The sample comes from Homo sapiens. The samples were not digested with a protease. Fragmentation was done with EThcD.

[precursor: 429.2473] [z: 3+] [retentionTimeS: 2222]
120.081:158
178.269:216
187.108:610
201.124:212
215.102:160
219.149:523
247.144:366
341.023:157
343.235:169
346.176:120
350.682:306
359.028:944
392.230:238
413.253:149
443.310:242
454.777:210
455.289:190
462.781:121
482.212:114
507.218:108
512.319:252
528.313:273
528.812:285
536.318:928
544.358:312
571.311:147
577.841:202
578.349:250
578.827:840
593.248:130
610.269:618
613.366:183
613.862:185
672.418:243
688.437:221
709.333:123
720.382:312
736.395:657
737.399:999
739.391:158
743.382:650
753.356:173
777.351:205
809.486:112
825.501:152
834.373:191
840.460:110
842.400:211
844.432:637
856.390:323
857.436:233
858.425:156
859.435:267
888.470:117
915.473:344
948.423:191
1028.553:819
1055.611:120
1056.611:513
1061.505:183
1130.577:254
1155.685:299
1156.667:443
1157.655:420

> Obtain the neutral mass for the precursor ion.
Using (m/z − 1.00728) × 3, the mass is 1284.720 Da.

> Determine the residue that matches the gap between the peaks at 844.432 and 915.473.
The difference is 71.041, which corresponds to alanine (A), residue mass 71.037.

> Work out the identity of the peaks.
688.437,y6
825.501,y7 +H
413.253,y7^2
462.781,y8^2 +V
536.318,y9^2 +F
443.310,z4
544.358,z5 +T
672.418,z6 +Q
809.486,z7 +H
454.777,z8^2 +V
1055.611,z9 +F
528.313,z9^2
577.841,z10^2 +V
215.102,b2 +DV
743.382,c6
844.432,c7 +T
915.473,c8 +A
1028.553,c9 +I
578.827,c10^2 +K
1155.685,z10+H
709.333,b6-NH3
187.108,a2
219.149,int. VF-CO
247.144,int. VF
120.081,immonium F
528.812,z9^2 isotope

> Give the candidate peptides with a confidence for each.
DVFVHQTAIKK
Estimated confidence: 0.99

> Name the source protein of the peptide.
Y-box-binding protein 1 (YBX1, P67809), residues 83 to 93; the same sequence is also encoded elsewhere (other genes: 1).

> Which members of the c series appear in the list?
c6, c7, c8, c9 and c10.